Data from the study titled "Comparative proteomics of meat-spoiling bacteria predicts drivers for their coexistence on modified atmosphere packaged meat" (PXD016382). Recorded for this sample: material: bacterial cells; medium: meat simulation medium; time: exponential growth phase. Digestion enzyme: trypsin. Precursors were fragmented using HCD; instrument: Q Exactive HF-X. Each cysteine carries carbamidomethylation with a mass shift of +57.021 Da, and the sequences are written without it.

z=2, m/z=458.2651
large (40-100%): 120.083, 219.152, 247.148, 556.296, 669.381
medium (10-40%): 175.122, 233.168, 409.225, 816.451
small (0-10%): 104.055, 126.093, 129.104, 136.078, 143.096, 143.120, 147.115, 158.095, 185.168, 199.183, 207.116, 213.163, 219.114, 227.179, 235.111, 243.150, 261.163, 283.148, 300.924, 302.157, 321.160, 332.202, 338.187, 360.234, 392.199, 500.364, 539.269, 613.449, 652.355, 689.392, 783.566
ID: VFIFAYR (confidence 0.99)
Modified residues: none
Formula: C47H66N10O9
Matched intensity: 92%
Backbone bonds with an ion: 6 of 6
Order taken from the database: none
Peak identities: immonium F 120.08; immonium Y 136.08; y_1-NH3 158.10; y_1 175.12; internal AY-CO 207.12; internal FA 219.11; a_2 219.15; internal FI-CO 233.17; internal AY 235.11; b_2 247.15; internal FI 261.16; y_2-NH3 321.16; internal IFA 332.20; y_2 338.19; b_3 360.23; y_3-NH3 392.20; y_3 409.23; y_4-NH3 539.27; y_4 556.30; y_5-NH3 652.36; y_5 669.38; y_6 816.45